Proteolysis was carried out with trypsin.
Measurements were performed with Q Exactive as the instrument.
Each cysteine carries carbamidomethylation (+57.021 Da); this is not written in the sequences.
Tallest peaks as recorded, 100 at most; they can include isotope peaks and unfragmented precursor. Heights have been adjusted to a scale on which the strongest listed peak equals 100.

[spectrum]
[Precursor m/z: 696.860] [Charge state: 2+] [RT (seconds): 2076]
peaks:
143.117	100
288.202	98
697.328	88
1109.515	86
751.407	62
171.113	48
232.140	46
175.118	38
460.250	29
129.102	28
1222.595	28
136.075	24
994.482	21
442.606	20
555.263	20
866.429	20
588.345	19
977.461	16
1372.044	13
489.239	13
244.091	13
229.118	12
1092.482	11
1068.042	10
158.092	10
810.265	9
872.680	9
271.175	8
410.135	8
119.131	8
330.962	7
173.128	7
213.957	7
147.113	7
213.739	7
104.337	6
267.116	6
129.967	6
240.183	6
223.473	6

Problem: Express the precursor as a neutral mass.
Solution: Evaluating 2 × (m/z − 1.00728) gives 1391.705 Da.

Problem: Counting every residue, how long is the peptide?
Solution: Residues: 12.

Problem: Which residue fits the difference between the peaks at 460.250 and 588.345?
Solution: Between the peaks lies a gap of 128.095, matching lysine (K), for which the residue mass is 128.095.

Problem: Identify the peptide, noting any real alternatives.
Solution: AVIDQDYKVEGR
Match confidence: 99%

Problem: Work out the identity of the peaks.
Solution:
- 143.117: a2
- 1109.515: y9
- 751.407: y6
- 171.113: b2
- 232.140: y2
- 175.118: y1
- 460.250: y4
- 1222.595: y10
- 136.075: imm(Y)
- 994.482: y8
- 555.263: y9²⁺
- 866.429: y7
- 588.345: y5
- 977.461: y8-NH3
- 489.239: y8-NH3²⁺
- 244.091: int(DQ)
- 229.118: int(ID)
- 1092.482: y9-NH3
- 158.092: y1-NH3

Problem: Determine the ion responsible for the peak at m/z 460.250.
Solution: You are looking at y4 at m/z 460.250, which corresponds to the last 4 residues (VEGR), charge 1+.

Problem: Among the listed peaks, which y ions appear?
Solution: y1, y2, y4, y5, y6, y7, y8, y9 and y10.

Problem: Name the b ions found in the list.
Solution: b2.